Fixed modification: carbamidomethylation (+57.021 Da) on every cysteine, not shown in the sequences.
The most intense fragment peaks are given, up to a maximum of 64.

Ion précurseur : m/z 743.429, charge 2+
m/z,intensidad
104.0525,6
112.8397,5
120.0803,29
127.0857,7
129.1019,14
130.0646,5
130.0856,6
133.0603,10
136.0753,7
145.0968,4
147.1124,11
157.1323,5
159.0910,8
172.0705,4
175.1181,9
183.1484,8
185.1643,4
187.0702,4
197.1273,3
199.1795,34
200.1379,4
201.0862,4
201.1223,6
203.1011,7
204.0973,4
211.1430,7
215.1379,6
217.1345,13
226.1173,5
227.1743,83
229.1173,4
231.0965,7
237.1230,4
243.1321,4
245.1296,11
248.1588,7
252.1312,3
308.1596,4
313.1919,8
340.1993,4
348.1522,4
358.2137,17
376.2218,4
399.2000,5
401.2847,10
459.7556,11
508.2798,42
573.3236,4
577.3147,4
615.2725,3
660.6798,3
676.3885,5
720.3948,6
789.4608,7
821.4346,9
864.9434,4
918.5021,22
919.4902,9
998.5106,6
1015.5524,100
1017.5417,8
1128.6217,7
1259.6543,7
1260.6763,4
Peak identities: y1 +R 175.1181 | y3 +LL 401.2847 | y6 +FGD 720.3948 | y8 +PT 918.5021 | y8^2+ 459.7556 | y9 +P 1015.5524 | y9^2+ 508.2798 | b2 +LL 227.1743 | b3 +M 358.2137 | a2 199.1795 | int. LP-CO 183.1484 | int. DL-CO 201.1223 | int. LP 211.1430 | int. LM-CO 217.1345 | int. DL 229.1173 | int. LM 245.1296 | int. PPTFGD 615.2725 | immonium M 104.0525 | immonium F 120.0803
Proposed sequence: LLMLPPTFGDLLR, probability 99%
Modifications: none
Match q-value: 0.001
Taxon: Homo sapiens
Neutral mass: 1484.843 Da
Order taken from the database: P6-T7, F8-D10

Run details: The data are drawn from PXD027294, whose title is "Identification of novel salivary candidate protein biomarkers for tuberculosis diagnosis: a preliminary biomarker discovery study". Sample species: Homo sapiens. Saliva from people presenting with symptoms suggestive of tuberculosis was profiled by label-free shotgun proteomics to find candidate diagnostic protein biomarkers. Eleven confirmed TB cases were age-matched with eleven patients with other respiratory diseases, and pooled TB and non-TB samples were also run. Experimental condition: material: saliva. Proteins were subjected to digestion with trypsin. These are HCD spectra acquired on Q Exactive.